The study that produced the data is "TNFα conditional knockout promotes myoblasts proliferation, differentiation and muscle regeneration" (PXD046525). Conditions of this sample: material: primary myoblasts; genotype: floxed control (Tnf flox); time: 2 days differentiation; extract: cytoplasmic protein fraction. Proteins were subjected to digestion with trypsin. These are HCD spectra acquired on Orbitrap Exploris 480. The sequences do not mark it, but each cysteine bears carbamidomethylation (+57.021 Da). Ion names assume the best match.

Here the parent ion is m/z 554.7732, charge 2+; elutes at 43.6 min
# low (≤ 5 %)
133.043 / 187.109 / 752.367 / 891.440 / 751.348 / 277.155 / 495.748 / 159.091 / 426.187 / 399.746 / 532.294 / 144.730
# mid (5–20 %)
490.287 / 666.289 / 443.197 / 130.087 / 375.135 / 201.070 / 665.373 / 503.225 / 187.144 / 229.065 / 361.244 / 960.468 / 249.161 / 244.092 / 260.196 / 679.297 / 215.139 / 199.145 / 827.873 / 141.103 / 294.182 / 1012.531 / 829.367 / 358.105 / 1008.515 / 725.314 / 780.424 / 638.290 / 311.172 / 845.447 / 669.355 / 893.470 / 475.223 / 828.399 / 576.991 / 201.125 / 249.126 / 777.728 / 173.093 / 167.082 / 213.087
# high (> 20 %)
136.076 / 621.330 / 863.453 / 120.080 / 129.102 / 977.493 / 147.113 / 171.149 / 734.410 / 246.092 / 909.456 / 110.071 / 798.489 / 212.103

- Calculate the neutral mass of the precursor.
  By the relation M = (m/z − 1.00728) × 2, M is 1107.532 Da.

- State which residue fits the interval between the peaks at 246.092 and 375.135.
  That is a gap of 129.043, so it matches glutamate (E) (residue mass 129.043).

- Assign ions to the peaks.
  147.113: y1 +K, 260.196: y2 +L, 361.244: y3 +T, 490.287: y4 +E, 621.330: y5 +M, 311.172: y5^2+, 734.410: y6 +I, 863.453: y7 +E, 977.493: y8 +N, 246.092: b2 +MN, 375.135: b3 +E, 129.102: y1-H2O, 130.087: y1-NH3, 845.447: y7-H2O, 960.468: y8-NH3, 229.065: b2-NH3, 358.105: b3-NH3, 475.223: internal IMET

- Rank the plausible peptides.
  MNEIMETLK
Probability: 0.99

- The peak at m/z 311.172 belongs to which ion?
  Ion: y5^2+. m/z: 311.172. Corresponds to the last 5 residues (METLK), charge 2+.

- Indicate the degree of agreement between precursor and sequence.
  By calculation the m/z is 554.7725, which means an error of +1.3 ppm.

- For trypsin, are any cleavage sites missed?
  No missed cleavages.

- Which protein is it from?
  BRCA2 and CDKN1A-interacting protein (Bccip, Q9CWI3), residues 303 to 311.